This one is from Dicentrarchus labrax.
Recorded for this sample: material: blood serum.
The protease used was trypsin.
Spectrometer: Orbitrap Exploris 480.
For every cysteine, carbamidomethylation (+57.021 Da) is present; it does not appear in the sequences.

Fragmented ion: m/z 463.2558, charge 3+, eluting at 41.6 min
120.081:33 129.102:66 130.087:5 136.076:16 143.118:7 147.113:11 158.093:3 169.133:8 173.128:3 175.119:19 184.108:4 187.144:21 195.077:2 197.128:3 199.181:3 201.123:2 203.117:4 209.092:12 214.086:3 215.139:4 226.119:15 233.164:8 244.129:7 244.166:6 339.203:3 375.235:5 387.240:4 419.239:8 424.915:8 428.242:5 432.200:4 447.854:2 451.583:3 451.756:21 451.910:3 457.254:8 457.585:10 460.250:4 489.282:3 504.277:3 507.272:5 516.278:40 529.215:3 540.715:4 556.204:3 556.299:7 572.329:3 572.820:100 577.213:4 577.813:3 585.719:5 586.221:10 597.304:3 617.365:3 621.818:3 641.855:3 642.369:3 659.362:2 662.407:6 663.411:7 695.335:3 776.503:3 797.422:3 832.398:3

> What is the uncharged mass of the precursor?
1386.746 Da, calculated as (m/z − 1.00728) × 3.

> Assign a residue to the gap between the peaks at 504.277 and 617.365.
That is a gap of 113.088, so it matches leucine or isoleucine (L/I) (residue mass 113.084).

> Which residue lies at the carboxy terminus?
R = arginine.

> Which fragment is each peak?
175.119 is y1+ | 375.235 is y3+ | 504.277 is y4+ | 617.365 is y5+ | 387.240 is y6++ | 451.756 is y7++ | 516.278 is y8++ | 572.820 is y9++ | 424.915 is y10+++ | 244.129 is b2+ | 507.272 is b8++ | 158.093 is y1-NH3+ | 226.119 is b2-H2O+ | 339.203 is b3-H2O+ | 457.254 is parent-H2O+++ | 457.585 is parent-NH3+++ | 173.128 is int. SL-CO | 201.123 is int. SL

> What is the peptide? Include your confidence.
DKLQ[Deamidated]ERLESLR
Assignment confidence: 0.99